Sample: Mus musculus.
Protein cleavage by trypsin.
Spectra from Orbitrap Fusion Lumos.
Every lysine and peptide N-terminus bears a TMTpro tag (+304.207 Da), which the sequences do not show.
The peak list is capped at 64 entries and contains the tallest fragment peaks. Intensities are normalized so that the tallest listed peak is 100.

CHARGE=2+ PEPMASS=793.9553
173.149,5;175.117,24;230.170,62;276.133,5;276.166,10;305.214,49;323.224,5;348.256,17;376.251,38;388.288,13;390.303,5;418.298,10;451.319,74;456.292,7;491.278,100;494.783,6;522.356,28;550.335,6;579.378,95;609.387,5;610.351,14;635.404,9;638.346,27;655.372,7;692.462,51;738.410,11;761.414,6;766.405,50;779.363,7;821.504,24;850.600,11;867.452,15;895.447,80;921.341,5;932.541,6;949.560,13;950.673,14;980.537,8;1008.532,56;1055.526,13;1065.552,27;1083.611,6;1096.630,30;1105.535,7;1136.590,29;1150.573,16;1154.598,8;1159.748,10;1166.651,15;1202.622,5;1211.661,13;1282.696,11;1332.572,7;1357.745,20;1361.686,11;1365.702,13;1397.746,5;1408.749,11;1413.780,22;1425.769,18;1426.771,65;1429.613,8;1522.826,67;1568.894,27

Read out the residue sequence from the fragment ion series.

The precursor ion (m/z 793.9553, charge 2+) has a neutral mass of 1585.896 Da.

From the C-terminus, the y series, with water plus one proton (19.018) as its origin:
y1 451.319: +432.301 = K(+304.21)
y2 522.356: +71.037 = A
y3 579.378: +57.022 = G
y4 692.462: +113.084 = L/I
y5 821.504: +129.042 = E
y6 949.560: +128.056 = Q
y7 1096.630: +147.070 = F
y8 1211.661: +115.031 = D
MH+ exceeds the last y ion by 375.24, corresponding to A with the terminal +304.21

With a proton (1.007) as the starting point, the b ladder from the N-terminus reads:
b1 376.251: +375.244 = A with the terminal +304.21
b2 491.278: +115.027 = D
b3 638.346: +147.068 = F
b4 766.405: +128.059 = Q
b5 895.447: +129.042 = E
b6 1008.532: +113.085 = L/I
b7 1065.552: +57.020 = G
b8 1136.590: +71.038 = A
Interval from the last b ion to the full peptide (MH+ less H2O): 432.30 = K(+304.21)

Result: ADFQELGAK, 1585.896 Da (calculated). The mass differences alone cannot distinguish L from I.

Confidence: 0.99
Ion assignments:
- 491.278: b2
- 579.378: y3
- 895.447: b5
- 451.319: y1
- 1008.532: b6
- 692.462: y4
- 766.405: b4
- 305.214: intact tag
- 376.251: b1
- 1096.630: y7
- 1136.590: b8
- 522.356: y2
- 638.346: b3
- 1065.552: b7
- 821.504: y5
- 348.256: a1
- 867.452: a5
- 610.351: a3
- 1211.661: y8
- 949.560: y6
- 738.410: a4
- 980.537: a6
- 932.541: y6-NH3
- 276.133: FQ internal